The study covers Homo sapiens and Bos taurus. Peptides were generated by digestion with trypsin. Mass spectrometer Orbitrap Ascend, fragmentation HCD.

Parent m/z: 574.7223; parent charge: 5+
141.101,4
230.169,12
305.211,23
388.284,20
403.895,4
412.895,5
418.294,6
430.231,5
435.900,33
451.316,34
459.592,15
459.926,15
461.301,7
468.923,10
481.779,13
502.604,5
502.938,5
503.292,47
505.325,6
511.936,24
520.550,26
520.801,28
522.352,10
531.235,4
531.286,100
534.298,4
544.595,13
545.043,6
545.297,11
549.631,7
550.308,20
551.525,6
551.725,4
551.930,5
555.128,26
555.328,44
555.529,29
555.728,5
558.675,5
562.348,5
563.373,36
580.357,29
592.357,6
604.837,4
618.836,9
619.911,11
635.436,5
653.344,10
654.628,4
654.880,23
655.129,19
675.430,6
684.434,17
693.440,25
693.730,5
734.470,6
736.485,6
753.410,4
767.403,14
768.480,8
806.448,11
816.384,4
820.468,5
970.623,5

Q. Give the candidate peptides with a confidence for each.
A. [TMTpro]-LSSVDRHHS[Phospho]VEIK[TMTpro]IEK[TMTpro] 99%

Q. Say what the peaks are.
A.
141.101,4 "?"
230.169,12 "?"
305.211,23 "cleaved tag"
388.284,20 "?"
403.895,4 "?"
412.895,5 "b8+++"
418.294,6 "b1"
430.231,5 "?"
435.900,33 "?"
451.316,34 "y1"
459.592,15 "?"
459.926,15 "?"
461.301,7 "?"
468.923,10 "?"
481.779,13 "b6++"
502.604,5 "?"
502.938,5 "?"
503.292,47 "?"
505.325,6 "b2"
511.936,24 "?"
520.550,26 "?"
520.801,28 "?"
522.352,10 "?"
531.235,4 "?"
531.286,100 "?"
534.298,4 "?"
544.595,13 "b11+++"
545.043,6 "?"
545.297,11 "?"
549.631,7 "?"
550.308,20 "b7++"
551.525,6 "?"
551.725,4 "?"
551.930,5 "?"
555.128,26 "prec-H3PO4^5"
555.328,44 "prec-H3PO4^5 M+1"
555.529,29 "prec-H3PO4^5 M+2"
555.728,5 "prec-H3PO4^5 M+3"
558.675,5 "?"
562.348,5 "y2-H2O"
563.373,36 "y4++"
580.357,29 "y2"
592.357,6 "b3"
604.837,4 "?"
618.836,9 "b8++"
619.911,11 "y5++"
635.436,5 "?"
653.344,10 "b9-H3PO4++"
654.628,4 "?"
654.880,23 "?"
655.129,19 "?"
675.430,6 "y3-H2O"
684.434,17 "y6++"
693.440,25 "y3"
693.730,5 "?"
734.470,6 "?"
736.485,6 "?"
753.410,4 "?"
767.403,14 "b11-H3PO4++"
768.480,8 "y8-H3PO4++"
806.448,11 "b5"
816.384,4 "b11++"
820.468,5 "?"
970.623,5 "?"

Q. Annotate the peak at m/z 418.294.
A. That peak, m/z 418.294, is b1: the first residue (L), charge 1+.

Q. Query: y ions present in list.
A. y1, y2, y3, y4, y5 and y6.

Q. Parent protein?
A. Scaffold attachment factor B2 (SAFB2, Q14151, Homo sapiens), residues 505 to 520.